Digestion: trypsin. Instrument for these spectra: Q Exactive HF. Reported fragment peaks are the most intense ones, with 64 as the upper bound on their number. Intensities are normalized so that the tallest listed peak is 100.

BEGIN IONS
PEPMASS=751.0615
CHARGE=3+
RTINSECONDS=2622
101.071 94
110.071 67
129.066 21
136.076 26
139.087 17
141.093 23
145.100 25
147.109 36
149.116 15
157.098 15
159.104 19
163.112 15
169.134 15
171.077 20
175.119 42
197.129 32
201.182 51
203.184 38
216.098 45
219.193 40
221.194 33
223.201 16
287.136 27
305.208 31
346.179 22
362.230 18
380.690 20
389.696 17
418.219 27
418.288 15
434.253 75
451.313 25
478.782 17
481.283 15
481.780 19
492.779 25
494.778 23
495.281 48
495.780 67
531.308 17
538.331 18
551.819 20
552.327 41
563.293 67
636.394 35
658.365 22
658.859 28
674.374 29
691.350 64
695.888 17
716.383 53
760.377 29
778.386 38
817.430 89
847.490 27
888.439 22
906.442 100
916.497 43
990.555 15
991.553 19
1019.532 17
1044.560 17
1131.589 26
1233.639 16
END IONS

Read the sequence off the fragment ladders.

Precursor neutral mass is 2250.163 Da (m/z 751.0615, charge state 3+).

Here is the y series, read from the C-terminus and starting from water plus a proton (19.018):
y1 175.119: +156.101 = R
y3 418.219: +243.100 = a gap that fits D + Q, or E + N, or G + W (order open)
y4 531.308: +113.089 = L/I
y6 716.383: +185.075 = a gap that fits A + N, or G + Q (order open)
y7 817.430: +101.047 = T
y8 916.497: +99.067 = V
y9 1044.560: +128.063 = Q
y10 1131.589: +87.029 = S
From the final y ion to the full peptide (MH+): 1119.58 = a gap (residues unknown)

b ions: N-terminus first, starting mass one proton (1.007):
b1 434.253: +433.246 = E with the terminal +304.21
b2 563.293: +129.040 = E
b3 691.350: +128.057 = Q
b4 778.386: +87.036 = S
b5 906.442: +128.056 = Q
b6 1019.532: +113.090 = L/I

Between the cleavages of b 1019.532 and y 1131.589, by the precursor mass: 101.06 = T

That gives [iTRAQ8plex]-EEQSQLTSQVT(185.075 Da)L(243.100 Da)R; these steps do not settle the rest. Any L could be I.

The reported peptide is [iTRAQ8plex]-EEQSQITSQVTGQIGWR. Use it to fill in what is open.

GQ accounts for the 185.075 gap (calc. 185.080).
GW accounts for the 243.100 gap (calc. 243.101).
The peptide's calculated mass is 2250.155 Da.

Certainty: probable, 90%
Annotation: 101.071 imm(Q), 175.119 y1, 287.136 int(TGQ), 418.219 y3, 434.253 b1, 531.308 y4, 563.293 b2, 691.350 b3, 716.383 y6, 760.377 b4-H2O, 778.386 b4, 817.430 y7, 888.439 b5-H2O, 906.442 b5, 916.497 y8, 1019.532 b6, 1044.560 y9, 1131.589 y10